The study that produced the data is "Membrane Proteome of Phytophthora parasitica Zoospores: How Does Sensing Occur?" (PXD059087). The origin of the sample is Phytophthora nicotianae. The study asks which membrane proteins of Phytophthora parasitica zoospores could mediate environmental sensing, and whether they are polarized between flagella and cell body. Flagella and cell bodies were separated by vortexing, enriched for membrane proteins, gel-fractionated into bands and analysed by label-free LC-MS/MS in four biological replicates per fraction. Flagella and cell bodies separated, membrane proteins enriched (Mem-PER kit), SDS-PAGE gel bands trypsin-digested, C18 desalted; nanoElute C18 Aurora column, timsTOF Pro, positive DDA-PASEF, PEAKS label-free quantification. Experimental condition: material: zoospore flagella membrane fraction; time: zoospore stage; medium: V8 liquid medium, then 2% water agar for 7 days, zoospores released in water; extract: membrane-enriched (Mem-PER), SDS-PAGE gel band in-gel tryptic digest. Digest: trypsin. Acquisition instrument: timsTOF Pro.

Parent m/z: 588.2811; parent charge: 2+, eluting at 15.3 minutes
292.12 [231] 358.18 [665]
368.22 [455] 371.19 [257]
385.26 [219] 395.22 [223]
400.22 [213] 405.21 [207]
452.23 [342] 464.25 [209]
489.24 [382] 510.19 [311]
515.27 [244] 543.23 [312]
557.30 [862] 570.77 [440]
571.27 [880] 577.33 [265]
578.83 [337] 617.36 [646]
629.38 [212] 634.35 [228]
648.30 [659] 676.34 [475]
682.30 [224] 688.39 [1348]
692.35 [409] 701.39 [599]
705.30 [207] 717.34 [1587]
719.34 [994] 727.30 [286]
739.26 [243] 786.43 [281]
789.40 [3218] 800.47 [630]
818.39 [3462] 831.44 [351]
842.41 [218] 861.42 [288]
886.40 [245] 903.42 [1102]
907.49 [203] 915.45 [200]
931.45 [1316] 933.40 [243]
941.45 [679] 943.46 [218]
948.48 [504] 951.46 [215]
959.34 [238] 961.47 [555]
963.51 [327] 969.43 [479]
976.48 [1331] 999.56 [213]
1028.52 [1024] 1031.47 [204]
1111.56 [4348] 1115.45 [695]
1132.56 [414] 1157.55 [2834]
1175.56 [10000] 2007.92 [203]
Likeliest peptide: M(+15.99)PITC(+57.02)GDIPR - 99%
Mods: oxidation on M1 and carbamidomethylation on C5 | Chemical formula: C48H82N14O16S2 | Monoisotopic mass: 1174.5475 Da | Cleavages seen: 5 of 9 | Organism: Phytophthora nicotianae | Residues the ladder does not order: P2-I3, G6-D7, I8-R10
Peak assignments:
- 358.18: b3
- 385.26: y3
- 557.30: y5
- 717.34: y6
- 818.39: y7
- 886.40: b8-H2O
- 1028.52: y9
- 1175.56: precursor